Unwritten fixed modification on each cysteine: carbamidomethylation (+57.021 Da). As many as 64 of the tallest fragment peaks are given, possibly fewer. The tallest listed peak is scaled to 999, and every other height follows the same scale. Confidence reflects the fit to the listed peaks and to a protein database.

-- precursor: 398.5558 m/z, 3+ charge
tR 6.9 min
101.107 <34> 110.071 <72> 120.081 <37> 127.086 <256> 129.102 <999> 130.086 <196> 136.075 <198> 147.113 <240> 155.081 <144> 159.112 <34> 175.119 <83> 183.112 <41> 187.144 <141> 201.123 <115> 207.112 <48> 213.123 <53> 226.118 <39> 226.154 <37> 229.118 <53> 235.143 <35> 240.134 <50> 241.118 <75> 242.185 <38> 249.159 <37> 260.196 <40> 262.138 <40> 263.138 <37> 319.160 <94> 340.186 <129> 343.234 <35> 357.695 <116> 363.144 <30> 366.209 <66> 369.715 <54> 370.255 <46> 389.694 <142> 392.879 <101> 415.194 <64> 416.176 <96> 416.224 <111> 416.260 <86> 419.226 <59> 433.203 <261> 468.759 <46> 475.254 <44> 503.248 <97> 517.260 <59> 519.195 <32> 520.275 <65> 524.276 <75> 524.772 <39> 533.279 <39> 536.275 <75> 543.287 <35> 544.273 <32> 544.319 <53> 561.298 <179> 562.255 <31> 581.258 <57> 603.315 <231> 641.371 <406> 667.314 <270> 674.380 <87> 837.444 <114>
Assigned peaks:
- a1, 101.11
- y1-18, 129.10
- y1-17, 130.09
- imm. Y, 136.08
- y1, 147.11
- b2-18, 240.13
- b2-17, 241.12
- y2, 262.14
- y3, 319.16
- b3-17, 340.19
- p-17^3+, 392.88
- y4-18, 415.19
- y4-17, 416.18
- y7^2+, 419.23
- y4, 433.20
- y8^2+, 468.76
- b4-17, 503.25
- b4, 520.28
- b9^2+, 524.28
- y9-17^2+, 524.77
- y9^2+, 533.28
- y5-18, 543.29
- y5-17, 544.27
- y5, 561.30
- y6, 674.38
- y7, 837.44
Likeliest peptide: KEVYIKNGDK (confidence 99%)
Modifications: none
Molecular formula: C53H88N14O17
Monoisotopic mass: 1192.6452 Da
Mass error: +0.3 ppm

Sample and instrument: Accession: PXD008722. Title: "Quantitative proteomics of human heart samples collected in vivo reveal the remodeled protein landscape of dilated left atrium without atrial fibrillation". The sample originates from Homo sapiens. Proteins were digested with trypsin. Instrument: Q Exactive, HCD.